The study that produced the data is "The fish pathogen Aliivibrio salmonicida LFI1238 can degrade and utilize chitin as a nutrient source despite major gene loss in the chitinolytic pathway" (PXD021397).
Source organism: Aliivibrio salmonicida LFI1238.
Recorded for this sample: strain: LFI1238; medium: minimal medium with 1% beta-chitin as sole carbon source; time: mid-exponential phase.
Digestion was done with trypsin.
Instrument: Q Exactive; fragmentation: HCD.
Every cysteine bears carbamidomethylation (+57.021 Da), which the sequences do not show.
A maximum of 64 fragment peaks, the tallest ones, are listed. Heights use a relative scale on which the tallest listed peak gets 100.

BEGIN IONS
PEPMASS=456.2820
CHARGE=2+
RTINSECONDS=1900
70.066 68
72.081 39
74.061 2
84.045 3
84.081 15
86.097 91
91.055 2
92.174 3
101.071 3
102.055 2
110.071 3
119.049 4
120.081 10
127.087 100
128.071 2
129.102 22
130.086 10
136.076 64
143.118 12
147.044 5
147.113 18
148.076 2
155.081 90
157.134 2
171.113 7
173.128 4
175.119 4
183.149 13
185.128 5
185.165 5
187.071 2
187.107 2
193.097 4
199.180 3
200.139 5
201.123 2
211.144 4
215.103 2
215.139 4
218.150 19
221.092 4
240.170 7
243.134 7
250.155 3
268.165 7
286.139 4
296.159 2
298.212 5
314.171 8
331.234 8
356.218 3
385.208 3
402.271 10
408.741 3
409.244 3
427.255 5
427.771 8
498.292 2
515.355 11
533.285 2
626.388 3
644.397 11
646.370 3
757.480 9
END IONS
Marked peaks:
147.11 → y1+ +K
218.15 → y2+ +A
331.23 → y3+ +L
402.27 → y4+ +A
515.36 → y5+ +L
644.40 → y6+ +E
757.48 → y7+ +L
427.77 → y8++ +P
155.08 → b2+ +GP
268.17 → b3+ +L
129.10 → y1-H2O+
130.09 → y1-NH3+
200.14 → y2-H2O+
201.12 → y2-NH3+
626.39 → y6-H2O+
250.16 → b3-H2O+
127.09 → a2+
240.17 → a3+
157.13 → int LA-CO
183.15 → int PL-CO
185.13 → int LA
211.14 → int PL
215.14 → int LE-CO
243.13 → int LE
296.16 → int ELA-H2O
298.21 → int LAL
314.17 → int ELA
356.22 → int LEL
427.26 → int LELA
70.07 → immonium P
84.05 → immonium E-H2O
84.08 → immonium K-NH3
86.10 → immonium L/I
102.06 → immonium E
Proposed peptides: {"GPLELALAK": "secure"}
Calculated mass: 910.5488 Da
Precursor mass error: +0.7 ppm
Matched intensity: 74%
Bond coverage: 8 of 8
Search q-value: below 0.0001
From protein: Glutamate--tRNA ligase (gltX, B6EJQ3)
Residues: 389-397
Measured neutral mass: 910.549 Da
Order not fixed by the main ion series: none